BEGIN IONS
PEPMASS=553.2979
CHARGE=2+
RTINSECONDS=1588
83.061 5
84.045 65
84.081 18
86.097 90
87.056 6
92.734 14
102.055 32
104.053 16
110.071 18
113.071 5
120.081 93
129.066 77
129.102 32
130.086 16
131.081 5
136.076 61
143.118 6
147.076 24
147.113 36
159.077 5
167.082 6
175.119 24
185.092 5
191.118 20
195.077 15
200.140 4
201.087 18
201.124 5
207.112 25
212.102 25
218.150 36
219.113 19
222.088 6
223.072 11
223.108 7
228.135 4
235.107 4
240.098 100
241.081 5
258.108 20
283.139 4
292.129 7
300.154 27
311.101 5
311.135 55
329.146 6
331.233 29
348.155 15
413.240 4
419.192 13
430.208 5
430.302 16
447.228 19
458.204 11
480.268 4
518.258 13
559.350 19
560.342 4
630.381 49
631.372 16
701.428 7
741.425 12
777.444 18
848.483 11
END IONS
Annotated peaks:
84.045,imm E-H2O
84.081,imm K-NH3
86.097,imm L/I
102.055,imm E
120.081,imm F
129.102,y1-H2O
130.086,y1-NH3
147.113,y1
200.140,y2-H2O
201.124,y2-NH3
218.150,y2
240.098,b2-H2O
241.081,b2-NH3
258.108,b2
331.233,y3
518.258,internal IEQF
848.483,y7
Top candidate: QEIEQFLAK (confidence 0.95)
Modified residues: none

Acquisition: The sample was digested using trypsin. Which instrument? Q Exactive.